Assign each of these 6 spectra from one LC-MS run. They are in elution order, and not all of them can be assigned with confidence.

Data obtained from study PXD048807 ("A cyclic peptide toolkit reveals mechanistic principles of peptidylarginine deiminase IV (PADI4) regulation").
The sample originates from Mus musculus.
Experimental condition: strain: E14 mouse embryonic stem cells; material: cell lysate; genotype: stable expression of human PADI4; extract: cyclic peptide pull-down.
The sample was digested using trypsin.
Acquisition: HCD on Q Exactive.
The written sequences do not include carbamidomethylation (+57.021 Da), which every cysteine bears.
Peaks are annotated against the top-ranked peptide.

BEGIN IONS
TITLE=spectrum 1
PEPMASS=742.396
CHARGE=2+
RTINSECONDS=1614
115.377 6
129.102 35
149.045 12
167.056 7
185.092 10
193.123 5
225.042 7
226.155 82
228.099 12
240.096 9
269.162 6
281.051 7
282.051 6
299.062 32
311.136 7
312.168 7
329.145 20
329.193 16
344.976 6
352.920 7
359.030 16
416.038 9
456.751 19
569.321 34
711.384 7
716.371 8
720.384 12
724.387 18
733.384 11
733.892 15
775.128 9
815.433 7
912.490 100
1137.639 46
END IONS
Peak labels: 226.16: int(PK), 228.10: b3-H2O, 312.17: y3-NH3, 329.15: b4-H2O, 329.19: y3, 456.75: y9²⁺, 569.32: y11²⁺, 716.37: y7, 733.38: precursor-H2O²⁺, 733.89: precursor-NH3²⁺, 815.43: y8, 912.49: y9, 1137.64: y11
First choice: SGTTPKPVTNATPGR (fairly high, 90%)
PTMs: none | Elemental formula: C62H106N20O22

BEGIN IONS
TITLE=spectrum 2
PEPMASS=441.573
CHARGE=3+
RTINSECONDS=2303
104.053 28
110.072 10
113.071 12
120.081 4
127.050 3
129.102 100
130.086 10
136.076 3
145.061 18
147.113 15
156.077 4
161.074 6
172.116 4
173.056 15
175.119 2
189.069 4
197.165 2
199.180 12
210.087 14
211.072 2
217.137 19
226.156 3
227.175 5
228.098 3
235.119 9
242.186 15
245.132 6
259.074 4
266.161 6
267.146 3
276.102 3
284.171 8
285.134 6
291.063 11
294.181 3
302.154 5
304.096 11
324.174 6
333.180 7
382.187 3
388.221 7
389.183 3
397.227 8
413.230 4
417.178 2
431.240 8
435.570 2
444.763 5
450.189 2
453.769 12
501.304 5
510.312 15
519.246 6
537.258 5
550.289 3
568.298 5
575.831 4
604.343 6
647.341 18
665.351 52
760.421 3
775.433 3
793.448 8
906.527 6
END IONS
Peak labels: none
First choice: no confident match

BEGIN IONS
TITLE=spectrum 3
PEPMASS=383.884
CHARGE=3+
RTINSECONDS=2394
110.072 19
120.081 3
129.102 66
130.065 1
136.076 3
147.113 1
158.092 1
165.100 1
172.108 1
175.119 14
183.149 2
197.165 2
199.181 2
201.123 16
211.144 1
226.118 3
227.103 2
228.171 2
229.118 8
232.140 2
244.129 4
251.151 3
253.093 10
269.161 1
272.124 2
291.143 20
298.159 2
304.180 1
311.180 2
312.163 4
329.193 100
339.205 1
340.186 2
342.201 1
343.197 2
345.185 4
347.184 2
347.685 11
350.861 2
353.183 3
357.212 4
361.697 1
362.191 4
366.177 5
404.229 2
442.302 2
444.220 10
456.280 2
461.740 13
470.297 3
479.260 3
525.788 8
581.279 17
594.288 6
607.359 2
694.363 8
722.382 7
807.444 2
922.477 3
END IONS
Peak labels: none
First choice: no confident match

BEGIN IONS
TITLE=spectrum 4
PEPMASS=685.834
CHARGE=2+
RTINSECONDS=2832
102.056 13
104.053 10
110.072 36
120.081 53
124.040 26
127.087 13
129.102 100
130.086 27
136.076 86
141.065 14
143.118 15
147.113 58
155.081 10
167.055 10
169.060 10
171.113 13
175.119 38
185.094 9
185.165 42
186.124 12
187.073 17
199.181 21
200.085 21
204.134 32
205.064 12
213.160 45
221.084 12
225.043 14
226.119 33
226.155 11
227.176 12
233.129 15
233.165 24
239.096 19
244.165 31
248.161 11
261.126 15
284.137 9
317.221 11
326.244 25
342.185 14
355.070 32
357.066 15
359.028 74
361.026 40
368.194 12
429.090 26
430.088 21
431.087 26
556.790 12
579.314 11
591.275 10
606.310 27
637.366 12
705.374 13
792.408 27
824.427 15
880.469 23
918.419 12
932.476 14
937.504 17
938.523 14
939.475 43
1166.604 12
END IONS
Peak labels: 102.06: imm E, 104.05: imm M, 120.08: imm F, 129.10: y1-H2O, 130.09: y1-NH3, 141.07: b2-CH4SO, 147.11: y1, 205.06: b2, 368.19: b5-CH4SO, 606.31: y6, 705.37: y7, 792.41: y8, 939.48: y9, 1166.60: y12
First choice: GM(+15.99)GGLFSVGETTAK (fairly high, 85%)
PTMs: oxidation on M2 | Elemental formula: C58H95N15O21S | Species: Mus musculus

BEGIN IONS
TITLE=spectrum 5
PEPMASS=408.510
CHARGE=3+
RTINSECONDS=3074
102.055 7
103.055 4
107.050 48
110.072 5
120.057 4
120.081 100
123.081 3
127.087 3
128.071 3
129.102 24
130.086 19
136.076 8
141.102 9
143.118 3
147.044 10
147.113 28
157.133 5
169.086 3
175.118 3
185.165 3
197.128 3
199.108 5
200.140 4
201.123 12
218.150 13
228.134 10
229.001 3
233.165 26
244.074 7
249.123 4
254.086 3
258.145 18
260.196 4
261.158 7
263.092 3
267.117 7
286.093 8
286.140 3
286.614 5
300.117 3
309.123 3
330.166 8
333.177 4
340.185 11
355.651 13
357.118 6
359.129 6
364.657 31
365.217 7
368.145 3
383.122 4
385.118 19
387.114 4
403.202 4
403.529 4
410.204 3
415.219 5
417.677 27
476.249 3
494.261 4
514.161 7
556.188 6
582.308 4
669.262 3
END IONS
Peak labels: 102.06: imm E, 120.08: imm F, 129.10: y1-H2O, 130.09: y1-NH3, 147.11: y1, 365.22: y3, 476.25: y4-H2O, 494.26: y4
First choice: DDQNGEAEAFK (low, 55%); DDQNGEAEFAK (very low, 5%)
Two adjacent residues could be the other way round.

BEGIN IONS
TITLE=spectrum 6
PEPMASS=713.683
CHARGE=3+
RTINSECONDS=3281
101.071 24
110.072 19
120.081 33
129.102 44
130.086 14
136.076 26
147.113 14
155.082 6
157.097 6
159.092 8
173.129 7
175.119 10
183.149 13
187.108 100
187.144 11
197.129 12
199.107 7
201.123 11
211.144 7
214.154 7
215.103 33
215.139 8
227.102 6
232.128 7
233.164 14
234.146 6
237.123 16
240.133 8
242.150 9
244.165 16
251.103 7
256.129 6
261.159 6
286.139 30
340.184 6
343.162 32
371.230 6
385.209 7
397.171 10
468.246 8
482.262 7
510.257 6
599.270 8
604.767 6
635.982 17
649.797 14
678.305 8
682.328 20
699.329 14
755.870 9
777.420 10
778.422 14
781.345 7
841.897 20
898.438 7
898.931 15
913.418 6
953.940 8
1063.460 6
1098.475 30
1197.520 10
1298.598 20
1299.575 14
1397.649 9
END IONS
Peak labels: none
First choice: no confident match